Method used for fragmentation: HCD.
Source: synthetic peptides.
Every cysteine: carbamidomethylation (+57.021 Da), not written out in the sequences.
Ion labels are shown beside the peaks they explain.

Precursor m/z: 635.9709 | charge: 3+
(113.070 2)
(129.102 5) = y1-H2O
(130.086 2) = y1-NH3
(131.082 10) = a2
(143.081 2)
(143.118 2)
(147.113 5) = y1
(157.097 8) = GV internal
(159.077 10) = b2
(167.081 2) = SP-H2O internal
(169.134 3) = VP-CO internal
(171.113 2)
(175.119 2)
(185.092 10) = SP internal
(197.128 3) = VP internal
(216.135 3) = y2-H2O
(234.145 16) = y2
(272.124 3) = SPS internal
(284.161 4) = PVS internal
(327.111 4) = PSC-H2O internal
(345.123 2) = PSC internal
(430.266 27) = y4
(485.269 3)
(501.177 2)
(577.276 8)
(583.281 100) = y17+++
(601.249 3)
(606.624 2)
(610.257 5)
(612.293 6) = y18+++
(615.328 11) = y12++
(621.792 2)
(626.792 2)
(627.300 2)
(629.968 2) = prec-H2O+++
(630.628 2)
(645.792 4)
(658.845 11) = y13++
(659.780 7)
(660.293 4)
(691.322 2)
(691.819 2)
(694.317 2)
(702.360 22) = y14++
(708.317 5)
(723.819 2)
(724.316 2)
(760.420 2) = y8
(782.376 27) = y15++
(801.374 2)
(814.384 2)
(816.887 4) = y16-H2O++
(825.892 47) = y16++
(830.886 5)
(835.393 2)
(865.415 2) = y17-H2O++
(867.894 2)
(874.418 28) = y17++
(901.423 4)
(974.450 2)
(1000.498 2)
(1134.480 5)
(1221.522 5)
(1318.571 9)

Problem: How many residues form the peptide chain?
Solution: The peptide is 19 residues long.

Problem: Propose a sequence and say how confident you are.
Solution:
1. ASPSCSSPTRDSSGVPVSK [very strong]